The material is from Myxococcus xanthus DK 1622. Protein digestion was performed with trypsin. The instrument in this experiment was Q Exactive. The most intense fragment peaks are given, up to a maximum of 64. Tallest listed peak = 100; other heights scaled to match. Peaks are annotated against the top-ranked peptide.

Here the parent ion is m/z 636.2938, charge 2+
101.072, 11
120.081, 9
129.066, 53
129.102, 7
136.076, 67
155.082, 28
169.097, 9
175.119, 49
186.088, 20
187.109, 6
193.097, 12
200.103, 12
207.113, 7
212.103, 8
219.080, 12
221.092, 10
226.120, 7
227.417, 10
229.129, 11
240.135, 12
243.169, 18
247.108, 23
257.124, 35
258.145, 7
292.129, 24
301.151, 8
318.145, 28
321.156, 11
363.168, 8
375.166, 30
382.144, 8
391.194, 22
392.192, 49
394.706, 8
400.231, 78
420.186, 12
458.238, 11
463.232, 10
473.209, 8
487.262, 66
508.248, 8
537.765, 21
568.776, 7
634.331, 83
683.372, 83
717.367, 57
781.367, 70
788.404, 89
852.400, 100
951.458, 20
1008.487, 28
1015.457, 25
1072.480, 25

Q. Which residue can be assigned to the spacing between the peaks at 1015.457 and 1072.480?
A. Difference 57.023, in line with glycine (G) (residue mass 57.021).

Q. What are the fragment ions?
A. 175.119: y1 +R; 400.231: y3 +PQ; 487.262: y4 +S; 634.331: y5 +F; 781.367: y6 +M(ox); 852.400: y7 +A; 1015.457: y8 +Y; 1072.480: y9 +G; 129.066: b2 +AG; 200.103: b3 +A; 257.124: b4 +G; 420.186: b5 +Y; 717.367: y6-CH4SO; 788.404: y7-CH4SO; 1008.487: y9-CH4SO; 473.209: b6-H2O; 101.072: a2; 229.129: a4; 392.192: a5; 186.088: GAG internal; 193.097: GY-CO internal; 219.080: AM(ox) internal; 221.092: GY internal; 226.120: PQ internal; 292.129: AGY internal; 363.168: AGYA internal; 382.144: YAM(ox) internal; 120.081: imm F; 136.076: imm Y

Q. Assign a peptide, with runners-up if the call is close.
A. {"AGAGYAM(ox)FSPQR": "very high"}